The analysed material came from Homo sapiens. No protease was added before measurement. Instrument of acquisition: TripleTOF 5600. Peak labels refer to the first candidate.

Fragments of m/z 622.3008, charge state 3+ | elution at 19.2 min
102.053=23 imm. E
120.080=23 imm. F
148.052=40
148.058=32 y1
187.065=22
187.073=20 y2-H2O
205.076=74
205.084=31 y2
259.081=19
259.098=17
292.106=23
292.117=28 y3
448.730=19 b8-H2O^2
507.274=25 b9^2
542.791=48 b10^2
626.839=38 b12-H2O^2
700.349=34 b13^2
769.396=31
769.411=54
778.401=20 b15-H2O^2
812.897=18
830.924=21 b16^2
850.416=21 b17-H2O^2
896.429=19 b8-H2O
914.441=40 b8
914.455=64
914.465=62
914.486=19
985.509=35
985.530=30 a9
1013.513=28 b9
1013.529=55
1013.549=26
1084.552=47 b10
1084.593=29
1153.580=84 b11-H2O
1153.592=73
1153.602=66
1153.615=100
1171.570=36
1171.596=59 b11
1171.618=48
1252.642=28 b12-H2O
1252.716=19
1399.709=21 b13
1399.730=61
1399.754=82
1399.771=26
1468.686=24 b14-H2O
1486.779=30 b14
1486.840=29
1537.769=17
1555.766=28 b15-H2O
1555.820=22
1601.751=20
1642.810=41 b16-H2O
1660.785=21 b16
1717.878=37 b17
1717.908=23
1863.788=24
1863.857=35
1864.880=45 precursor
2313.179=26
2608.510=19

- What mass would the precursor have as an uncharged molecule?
  That works out to 1863.881 Da: (m/z − 1.00728) × 3.

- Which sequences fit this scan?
  - DLRHTFSGVASVESSSGE - 99%

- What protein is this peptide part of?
  Alpha-2-HS-glycoprotein (AHSG, P12763, Bos taurus), residues 310 to 327.

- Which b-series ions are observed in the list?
  b8, b9, b10, b11, b13, b14, b16 and b17.